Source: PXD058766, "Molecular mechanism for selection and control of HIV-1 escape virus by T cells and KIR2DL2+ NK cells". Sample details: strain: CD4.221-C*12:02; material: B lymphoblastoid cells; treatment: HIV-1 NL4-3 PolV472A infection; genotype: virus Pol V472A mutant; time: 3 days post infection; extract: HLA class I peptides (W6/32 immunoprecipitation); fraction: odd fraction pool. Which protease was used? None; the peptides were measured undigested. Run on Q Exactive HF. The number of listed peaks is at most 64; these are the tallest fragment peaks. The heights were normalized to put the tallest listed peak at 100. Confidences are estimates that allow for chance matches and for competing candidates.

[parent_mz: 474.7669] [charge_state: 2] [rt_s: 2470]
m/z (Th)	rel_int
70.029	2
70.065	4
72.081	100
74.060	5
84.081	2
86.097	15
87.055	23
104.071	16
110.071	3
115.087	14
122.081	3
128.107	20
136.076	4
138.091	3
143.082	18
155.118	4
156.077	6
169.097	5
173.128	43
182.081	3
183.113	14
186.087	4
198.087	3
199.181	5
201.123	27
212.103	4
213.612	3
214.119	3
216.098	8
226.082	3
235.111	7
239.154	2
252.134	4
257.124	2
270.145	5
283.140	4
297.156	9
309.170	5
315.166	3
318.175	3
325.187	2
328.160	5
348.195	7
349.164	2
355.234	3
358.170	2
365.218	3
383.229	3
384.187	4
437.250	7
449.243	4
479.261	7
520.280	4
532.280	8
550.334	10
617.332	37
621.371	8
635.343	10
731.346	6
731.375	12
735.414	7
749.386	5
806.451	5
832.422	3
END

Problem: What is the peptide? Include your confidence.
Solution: AAANAIRVY
ID confidence: 0.99

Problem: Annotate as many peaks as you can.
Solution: 182.081 [y1], 437.250 [y3], 550.334 [y4], 621.371 [y5], 735.414 [y6], 806.451 [y7], 143.082 [b2], 214.119 [b3], 328.160 [b4], 115.087 [a2], 257.124 [internal-AAN], 72.081 [imm. V], 86.097 [imm. L/I], 87.055 [imm. N], 136.076 [imm. Y]

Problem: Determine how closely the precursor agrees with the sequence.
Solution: The theoretical m/z is 474.7667, which gives an error of +0.4 ppm.

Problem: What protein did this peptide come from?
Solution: ATP-binding cassette sub-family B member 10, mitochondrial (ABCB10, Q9NRK6, Homo sapiens), residues 226 to 234.